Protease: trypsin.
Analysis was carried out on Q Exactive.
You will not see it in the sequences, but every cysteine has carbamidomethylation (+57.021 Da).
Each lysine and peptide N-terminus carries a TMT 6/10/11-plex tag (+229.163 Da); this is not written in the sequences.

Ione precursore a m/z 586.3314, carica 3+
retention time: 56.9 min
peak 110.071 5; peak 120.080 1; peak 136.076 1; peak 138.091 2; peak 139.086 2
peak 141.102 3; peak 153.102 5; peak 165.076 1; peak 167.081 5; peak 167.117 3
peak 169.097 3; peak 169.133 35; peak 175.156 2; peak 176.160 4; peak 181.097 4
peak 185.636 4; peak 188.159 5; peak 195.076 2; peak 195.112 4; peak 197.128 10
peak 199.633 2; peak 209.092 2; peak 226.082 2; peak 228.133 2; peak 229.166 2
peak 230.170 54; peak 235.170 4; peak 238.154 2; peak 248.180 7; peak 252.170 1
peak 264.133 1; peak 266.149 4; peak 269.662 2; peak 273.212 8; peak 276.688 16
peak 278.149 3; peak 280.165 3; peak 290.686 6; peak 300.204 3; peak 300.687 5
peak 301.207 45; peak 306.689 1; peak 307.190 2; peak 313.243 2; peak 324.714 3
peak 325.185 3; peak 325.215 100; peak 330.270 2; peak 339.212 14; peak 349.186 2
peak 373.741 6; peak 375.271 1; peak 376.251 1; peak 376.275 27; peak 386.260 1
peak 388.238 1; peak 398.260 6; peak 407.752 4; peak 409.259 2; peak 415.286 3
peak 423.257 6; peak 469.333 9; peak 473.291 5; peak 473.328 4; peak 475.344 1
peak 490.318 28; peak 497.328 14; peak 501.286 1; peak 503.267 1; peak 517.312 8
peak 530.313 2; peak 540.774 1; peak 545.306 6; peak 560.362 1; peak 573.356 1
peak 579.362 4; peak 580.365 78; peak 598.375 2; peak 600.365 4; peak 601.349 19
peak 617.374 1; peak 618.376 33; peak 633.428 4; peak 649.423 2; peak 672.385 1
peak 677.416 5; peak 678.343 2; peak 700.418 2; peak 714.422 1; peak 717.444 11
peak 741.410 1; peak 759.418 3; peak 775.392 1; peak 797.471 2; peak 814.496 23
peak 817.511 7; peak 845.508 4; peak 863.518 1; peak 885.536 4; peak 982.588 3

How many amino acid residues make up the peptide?
Residue count: 12.

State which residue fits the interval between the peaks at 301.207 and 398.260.
The residue mass of proline (P) is 97.053, which matches the gap of 97.053.

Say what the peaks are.
141.102 internal PA-CO | 167.117 internal PP-CO | 169.097 internal PA | 169.133 internal PV-CO | 195.112 internal PP | 197.128 internal PV | 228.133 internal VQ | 230.170 intact tag | 266.149 internal PPA | 273.212 a1 | 301.207 b1 | 325.185 internal PVQ | 376.275 y1 | 398.260 b2 | 407.752 y5²⁺ | 469.333 a3 | 473.291 y2-NH3 | 490.318 y2 | 497.328 b3 | 580.365 b4-H3PO4 | 600.365 y3-H2O | 601.349 y3-NH3 | 618.376 y3 | 677.416 b5-H3PO4 | 678.343 b4 | 700.418 y4-NH3 | 717.444 y4 | 775.392 b5 | 797.471 y5-NH3 | 814.496 y5 | 845.508 b7-H3PO4 | 885.536 y6 | 982.588 y7

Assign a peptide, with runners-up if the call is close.
* APVT(ph)PPAPVQNK [very high, 99%]